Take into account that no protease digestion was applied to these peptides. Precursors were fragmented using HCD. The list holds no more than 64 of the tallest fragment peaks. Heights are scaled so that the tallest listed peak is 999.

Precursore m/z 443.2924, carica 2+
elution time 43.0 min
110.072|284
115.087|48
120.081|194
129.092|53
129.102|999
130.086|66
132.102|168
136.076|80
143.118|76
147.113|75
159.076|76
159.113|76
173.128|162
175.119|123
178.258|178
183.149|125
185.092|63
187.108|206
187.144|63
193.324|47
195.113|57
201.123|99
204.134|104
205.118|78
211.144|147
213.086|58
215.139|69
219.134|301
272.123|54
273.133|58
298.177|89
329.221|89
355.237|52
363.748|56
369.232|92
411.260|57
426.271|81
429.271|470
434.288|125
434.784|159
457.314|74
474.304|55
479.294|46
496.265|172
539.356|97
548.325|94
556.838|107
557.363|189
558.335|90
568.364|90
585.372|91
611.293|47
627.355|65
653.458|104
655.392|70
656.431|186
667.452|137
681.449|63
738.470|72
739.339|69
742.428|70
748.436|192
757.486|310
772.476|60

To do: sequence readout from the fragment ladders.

Precursor record: m/z 443.2924 | charge 2+ | neutral mass 884.570 Da.

y ions: C-terminus first, starting mass water plus a proton (19.018):
y1 132.102: +113.084 = L/I
y2 219.134: +87.032 = S
y4 429.271: +210.137 = a gap that could be L/I + P
y5 557.363: +128.092 = K
y6 656.431: +99.068 = V
y7 757.486: +101.055 = T
Beyond the last y ion, up to the whole peptide (MH+): 128.09 = K

Beginning at a proton (1.007), read the b ions from the N-terminus:
b ion 329.221: +328.214 = an unread stretch
b ion 457.314: +128.093 = K
b ion 667.452: +210.138 = a gap that could be L/I + P
From the end of the b ladder to the whole peptide (MH+, less water): 200.11 = a gap that could be L/I + S, or T + V

From these steps alone: KTVK<210.138>SL. I and L are not distinguished.

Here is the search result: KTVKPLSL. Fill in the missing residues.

210.138: PL, 210.137 by calculation
Its calculated mass is 884.570 Da, and the precursor gives 884.570.

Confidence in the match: 99%
Labelled peaks: y1 (132.102); y2-H2O (201.123); y2 (219.134); internal-PLS (298.177); b3 (329.221); b7-NH3++ (369.232); y4-H2O (411.260); internal-TVKP (426.271); y4 (429.271); precursor-H2O++ (434.288); precursor-NH3++ (434.784); b4 (457.314); y5-H2O (539.356); y5 (557.363); y6 (656.431); b6 (667.452); y7 (757.486)